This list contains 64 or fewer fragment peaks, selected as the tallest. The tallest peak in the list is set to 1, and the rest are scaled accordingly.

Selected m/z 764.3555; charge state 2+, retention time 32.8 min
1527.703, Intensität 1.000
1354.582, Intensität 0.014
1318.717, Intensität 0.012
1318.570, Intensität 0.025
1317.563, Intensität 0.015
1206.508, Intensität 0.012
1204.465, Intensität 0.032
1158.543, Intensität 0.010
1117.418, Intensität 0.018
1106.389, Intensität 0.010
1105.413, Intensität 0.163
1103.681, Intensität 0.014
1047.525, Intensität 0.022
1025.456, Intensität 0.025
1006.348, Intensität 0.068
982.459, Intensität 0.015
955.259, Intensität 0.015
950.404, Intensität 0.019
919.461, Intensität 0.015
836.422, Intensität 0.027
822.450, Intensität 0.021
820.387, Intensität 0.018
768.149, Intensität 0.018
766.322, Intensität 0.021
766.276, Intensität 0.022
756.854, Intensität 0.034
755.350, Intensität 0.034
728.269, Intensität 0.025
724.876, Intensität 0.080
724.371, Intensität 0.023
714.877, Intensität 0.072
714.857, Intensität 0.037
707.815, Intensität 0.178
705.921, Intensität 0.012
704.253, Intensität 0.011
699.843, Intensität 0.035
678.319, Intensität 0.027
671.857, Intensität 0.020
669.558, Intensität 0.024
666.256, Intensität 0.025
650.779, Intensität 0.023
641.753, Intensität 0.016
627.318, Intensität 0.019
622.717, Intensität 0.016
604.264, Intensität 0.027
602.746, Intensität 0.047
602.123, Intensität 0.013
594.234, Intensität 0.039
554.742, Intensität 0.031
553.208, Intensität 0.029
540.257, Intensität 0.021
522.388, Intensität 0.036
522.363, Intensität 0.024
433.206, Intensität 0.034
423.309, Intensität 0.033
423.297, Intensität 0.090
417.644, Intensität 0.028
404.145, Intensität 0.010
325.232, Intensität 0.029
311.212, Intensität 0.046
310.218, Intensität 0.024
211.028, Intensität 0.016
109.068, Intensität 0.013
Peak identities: 1006.348 = y7 | 1105.413 = y8 +V | 553.208 = y8^2+ | 1204.465 = y9 +V | 602.746 = y9^2+ | 1317.563 = y10 +L | 707.815 = y11^2+ +P | 423.297 = b4 | 522.363 = b5 +V | 982.459 = b8 +Y[+79.9663]GC[+57.0215] | 594.234 = y9-NH3^2+ | 650.779 = y10-NH3^2+ | 755.350 = parent-H2O^2+ | 1527.703 = parent
Proposed peptide: IPLVVY[+79.9663]GC[+57.0215]QNER (0.99)
Calculated monoisotopic mass: 1526.6953 Da | Precursor error: +0.8 ppm | Share of listed intensity explained: 60% | Backbone bonds with an ion: 6 of 11 | Source protein: tRNA-specific adenosine deaminase 2 (ADAT2, Q7Z6V5) | Species: Homo sapiens | Observed mass: 1526.696 Da | Order taken from the database: Y6-C8, Q9-R12

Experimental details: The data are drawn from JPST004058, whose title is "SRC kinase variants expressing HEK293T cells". The specimen is from Homo sapiens. Digest: trypsin.